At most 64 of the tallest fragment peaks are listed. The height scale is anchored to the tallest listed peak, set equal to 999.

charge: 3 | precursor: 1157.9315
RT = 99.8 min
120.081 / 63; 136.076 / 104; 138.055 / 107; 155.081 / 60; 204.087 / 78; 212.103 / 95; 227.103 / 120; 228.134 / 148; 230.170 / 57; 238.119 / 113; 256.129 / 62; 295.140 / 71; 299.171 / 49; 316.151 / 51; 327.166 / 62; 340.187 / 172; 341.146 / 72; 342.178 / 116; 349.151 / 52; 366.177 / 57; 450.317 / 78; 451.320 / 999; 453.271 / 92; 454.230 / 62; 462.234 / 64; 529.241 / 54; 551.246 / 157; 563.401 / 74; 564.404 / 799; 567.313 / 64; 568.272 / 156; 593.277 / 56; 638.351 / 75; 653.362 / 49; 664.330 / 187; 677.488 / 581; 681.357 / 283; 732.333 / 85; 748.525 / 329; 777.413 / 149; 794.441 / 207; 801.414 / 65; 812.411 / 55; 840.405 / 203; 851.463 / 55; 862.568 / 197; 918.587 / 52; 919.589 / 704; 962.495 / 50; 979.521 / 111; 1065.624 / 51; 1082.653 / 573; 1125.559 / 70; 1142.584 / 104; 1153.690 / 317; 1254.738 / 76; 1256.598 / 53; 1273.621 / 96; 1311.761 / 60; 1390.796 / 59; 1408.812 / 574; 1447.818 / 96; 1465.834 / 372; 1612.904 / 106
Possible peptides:
1. INNPELLGQYMIDAGTEFGPGTAYGNALIK(tmtpro)	firm
PTMs: a TMTpro tag on K30
Molecular formula: C150[13C]7H244N36[15N]2O48S
Explained intensity: 88%
Cleavages seen: 22 of 29
Precursor neutral mass: 3470.773 Da
Residues the ladder does not order: I1-N2, P4-E5, I12-E17
Identified fragments:
120.081  imm F
136.076  imm Y
155.081  int. GP
212.103  int. NP
227.103  int. PE
228.134  b2
238.119  int. PGT-H2O
256.129  int. PGT
299.171  int. LGQ
327.166  int. PGTA
340.187  int. PEL
341.146  int. NPE
342.178  b3
349.151  int. GQY
451.320  y1
453.271  int. PELL
454.230  int. NPEL
462.234  int. LGQY
551.246  b5-NH3
564.404  y2
568.272  b5
638.351  int. PELLGQ
653.362  a6
664.330  b6-NH3
677.488  y3
681.357  b6
748.525  y4
777.413  b7-NH3
794.441  b7
851.463  b8
862.568  y5
919.589  y6
962.495  b9-NH3
979.521  b9
1065.624  y7-NH3
1082.653  y7
1125.559  b10-NH3
1142.584  b10
1153.690  y8
1254.738  y9
1256.598  b11-NH3
1273.621  b11
1311.761  y10
1390.796  y11-H2O
1408.812  y11
1447.818  y12-H2O
1465.834  y12
1612.904  y13

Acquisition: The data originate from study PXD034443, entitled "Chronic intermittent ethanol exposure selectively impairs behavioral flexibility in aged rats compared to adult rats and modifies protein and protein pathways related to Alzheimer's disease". In terms of species, the sample is from Rattus norvegicus. Conditions of this sample: material: hippocampus; time: young adult (8 weeks old at start); tmt mix: ethanol gavage and water gavage rats; fraction: 24. Cleavage enzyme: trypsin. Spectra were acquired on Q Exactive HF.